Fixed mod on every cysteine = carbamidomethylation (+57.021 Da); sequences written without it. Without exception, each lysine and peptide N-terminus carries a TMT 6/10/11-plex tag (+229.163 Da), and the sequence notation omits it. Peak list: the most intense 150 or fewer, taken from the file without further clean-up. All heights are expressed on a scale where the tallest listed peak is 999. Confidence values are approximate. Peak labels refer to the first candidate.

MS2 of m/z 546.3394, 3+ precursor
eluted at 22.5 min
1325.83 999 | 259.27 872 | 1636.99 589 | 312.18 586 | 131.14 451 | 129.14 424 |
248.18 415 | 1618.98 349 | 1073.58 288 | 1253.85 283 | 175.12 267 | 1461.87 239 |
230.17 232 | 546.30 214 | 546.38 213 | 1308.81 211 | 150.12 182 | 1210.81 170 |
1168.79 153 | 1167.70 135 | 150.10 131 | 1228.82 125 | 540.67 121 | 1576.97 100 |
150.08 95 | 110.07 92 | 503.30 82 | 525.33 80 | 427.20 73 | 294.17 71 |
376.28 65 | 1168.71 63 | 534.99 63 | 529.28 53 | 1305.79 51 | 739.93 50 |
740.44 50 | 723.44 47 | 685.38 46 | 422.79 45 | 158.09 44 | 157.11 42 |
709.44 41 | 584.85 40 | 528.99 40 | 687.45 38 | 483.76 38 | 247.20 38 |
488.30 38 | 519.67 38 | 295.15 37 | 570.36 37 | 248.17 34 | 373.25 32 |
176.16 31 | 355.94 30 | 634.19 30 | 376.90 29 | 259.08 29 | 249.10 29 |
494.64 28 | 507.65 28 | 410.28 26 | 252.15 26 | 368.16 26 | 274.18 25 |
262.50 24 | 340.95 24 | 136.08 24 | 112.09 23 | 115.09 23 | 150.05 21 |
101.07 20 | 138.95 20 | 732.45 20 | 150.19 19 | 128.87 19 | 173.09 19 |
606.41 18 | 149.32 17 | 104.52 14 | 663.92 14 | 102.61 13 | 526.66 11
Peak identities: 175.12 y(1)+, 312.18 y(2)+, 427.20 y(3)+, 373.25 b(3)++, 422.79 b(4)++, 1210.81 b(7)+, 1325.83 b(8)+, 157.11 y(1)-H2O+, 158.09 y(1)-NH3+, 294.17 y(2)-H2O+, 295.15 y(2)-NH3+, 1308.81 b(8)-NH3+, 723.44 b(9)-NH3++, 540.67 parent-NH3+++, 110.07 H immonium, 112.09 R-NH3 immonium, 230.17 cleaved tag, 129.14 reporter ion, 131.14 reporter ion
Suggested sequence: ASKVPLRDHR, probability 0.95
Calculated mass: 1635.9939 Da
Precursor error: +1.5 ppm
Explained intensity: 40%
Taxon: Bacillus subtilis
Precursor neutral mass: 1635.996 Da
Order taken from the database: A1-K3, P5-R7

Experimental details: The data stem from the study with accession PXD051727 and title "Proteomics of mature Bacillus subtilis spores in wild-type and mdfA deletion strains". The specimen is from Bacillus subtilis PY79. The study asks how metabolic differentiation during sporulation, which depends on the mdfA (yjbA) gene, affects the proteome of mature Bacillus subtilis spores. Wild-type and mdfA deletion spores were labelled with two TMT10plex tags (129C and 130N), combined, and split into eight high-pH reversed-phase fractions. Experimental condition: strain: PY79; material: mature spores; extract: high pH reversed-phase peptide fraction; fraction: 7. Enzyme: trypsin. Instrument of acquisition: Orbitrap Fusion.